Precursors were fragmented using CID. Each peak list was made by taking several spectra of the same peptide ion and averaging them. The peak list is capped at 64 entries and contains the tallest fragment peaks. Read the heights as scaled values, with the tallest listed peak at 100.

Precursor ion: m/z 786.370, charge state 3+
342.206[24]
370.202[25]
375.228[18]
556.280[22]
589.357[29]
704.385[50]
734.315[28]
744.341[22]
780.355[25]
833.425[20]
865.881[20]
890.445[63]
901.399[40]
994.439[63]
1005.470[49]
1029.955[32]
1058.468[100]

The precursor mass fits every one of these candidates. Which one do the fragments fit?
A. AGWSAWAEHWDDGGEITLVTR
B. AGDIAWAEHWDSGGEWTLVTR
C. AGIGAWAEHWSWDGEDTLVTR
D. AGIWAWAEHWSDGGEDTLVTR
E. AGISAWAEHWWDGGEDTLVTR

Selected: C, AGIGAWAEHWSWDGEDTLVTR.

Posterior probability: 99%
Peak identities:
- y18++, 1058.468
- y16++, 994.439
- y8, 890.445
- y6, 704.385
- y9, 1005.470
- y15++, 901.399
- y17++, 1029.955
- y5, 589.357
- b13++, 734.315
- p-H2O+++, 780.355
- b5, 370.202
- a5, 342.206
- b6, 556.280
- y14++, 865.881
- y7, 833.425
- y3, 375.228